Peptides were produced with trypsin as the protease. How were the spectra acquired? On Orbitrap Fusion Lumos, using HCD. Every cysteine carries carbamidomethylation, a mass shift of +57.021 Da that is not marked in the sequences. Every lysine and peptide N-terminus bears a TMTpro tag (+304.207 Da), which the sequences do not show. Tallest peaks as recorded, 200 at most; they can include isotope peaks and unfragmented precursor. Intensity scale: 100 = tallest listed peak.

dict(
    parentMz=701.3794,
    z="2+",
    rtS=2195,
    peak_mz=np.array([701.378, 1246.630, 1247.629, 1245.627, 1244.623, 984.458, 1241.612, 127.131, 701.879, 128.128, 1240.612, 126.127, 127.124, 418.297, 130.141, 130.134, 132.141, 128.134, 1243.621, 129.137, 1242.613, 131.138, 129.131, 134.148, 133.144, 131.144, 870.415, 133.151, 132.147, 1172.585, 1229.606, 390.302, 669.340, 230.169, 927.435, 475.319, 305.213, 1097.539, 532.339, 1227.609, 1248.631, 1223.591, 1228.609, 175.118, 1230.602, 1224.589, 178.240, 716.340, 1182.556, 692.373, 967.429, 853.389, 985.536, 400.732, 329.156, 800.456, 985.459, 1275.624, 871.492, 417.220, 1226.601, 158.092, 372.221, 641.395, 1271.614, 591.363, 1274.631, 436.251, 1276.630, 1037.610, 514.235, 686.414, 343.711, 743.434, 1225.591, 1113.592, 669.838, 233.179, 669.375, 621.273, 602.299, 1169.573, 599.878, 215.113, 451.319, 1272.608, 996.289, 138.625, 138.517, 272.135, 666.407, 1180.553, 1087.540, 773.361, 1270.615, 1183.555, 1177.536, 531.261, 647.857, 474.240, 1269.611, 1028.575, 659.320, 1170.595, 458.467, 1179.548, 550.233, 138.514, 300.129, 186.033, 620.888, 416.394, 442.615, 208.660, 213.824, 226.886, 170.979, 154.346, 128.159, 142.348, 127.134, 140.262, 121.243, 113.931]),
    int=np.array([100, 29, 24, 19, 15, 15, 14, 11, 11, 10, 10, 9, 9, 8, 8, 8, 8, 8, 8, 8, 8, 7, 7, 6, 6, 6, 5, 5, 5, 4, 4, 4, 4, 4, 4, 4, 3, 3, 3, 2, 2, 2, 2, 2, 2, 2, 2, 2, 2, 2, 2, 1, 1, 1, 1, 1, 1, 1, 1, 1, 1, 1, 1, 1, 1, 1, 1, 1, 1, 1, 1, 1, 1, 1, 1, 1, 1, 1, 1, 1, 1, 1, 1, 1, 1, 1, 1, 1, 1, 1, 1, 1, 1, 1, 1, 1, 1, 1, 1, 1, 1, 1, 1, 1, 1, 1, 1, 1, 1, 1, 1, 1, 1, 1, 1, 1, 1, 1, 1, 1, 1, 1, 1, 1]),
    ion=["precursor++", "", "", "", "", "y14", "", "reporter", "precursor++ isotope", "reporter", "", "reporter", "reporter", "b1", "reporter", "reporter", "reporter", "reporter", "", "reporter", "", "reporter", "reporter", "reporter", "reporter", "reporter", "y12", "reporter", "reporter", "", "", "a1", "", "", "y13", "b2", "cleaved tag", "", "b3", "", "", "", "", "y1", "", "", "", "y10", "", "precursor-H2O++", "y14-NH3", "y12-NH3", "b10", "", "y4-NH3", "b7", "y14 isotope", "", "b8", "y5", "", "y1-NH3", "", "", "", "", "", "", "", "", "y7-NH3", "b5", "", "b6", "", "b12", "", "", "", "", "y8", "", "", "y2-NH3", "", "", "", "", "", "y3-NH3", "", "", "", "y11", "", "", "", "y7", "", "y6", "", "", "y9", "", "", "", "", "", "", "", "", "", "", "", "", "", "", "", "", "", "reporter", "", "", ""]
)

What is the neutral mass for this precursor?
The calculation (m/z − 1.00728) × 2 returns 1400.744 Da.

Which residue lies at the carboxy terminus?
That is arginine (R).

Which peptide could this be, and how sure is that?
1. LGGPGGGAGGAGGGR, secure

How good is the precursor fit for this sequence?
Compared with the calculated m/z (701.3795), the error amounts to -0.2 ppm.

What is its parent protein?
Nuclear factor of activated T-cells, cytoplasmic 4 (NFATC4, Q14934), residues 95 to 109.

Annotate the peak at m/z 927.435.
The identity of the m/z 927.435 peak is y13: the last 13 residues (GPGGGAGGAGGGR), charge 1+.

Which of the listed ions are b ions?
b1, b2, b3, b5, b6, b7, b8, b10 and b12.